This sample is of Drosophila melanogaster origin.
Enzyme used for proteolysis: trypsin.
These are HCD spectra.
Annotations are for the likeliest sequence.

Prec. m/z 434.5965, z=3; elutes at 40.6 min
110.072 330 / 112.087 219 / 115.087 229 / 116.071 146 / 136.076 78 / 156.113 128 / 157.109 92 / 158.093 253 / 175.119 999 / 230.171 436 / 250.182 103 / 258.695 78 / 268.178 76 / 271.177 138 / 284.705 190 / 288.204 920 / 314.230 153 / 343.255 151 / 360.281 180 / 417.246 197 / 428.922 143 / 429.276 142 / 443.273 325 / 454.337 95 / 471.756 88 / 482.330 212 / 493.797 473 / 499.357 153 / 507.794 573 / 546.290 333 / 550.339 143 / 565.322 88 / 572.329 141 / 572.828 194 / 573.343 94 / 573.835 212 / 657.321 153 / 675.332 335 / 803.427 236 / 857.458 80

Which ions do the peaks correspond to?
y1 at 175.12, y2 at 288.20, y3 at 417.25, y4 at 546.29, y5 at 675.33, b3^2+ at 314.23, b5^2+ at 443.27, b6^2+ at 507.79, y1-H2O at 157.11, y1-NH3 at 158.09, y2-NH3 at 271.18, y5-H2O at 657.32, precursor-NH3^3+ at 428.92, imm(R-NH3) at 112.09, tag ion at 230.17

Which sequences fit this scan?
- LRK[TMT6plex]EEEIR, 95%

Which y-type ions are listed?
y1, y2, y3, y4 and y5.

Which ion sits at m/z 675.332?
The ion observed at m/z 675.332 is y5. It represents the last 5 residues (EEEIR), charge 1+.

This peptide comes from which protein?
Eukaryotic translation initiation factor 3 subunit A (eIF3a, Q9VN25), residues 818 to 825.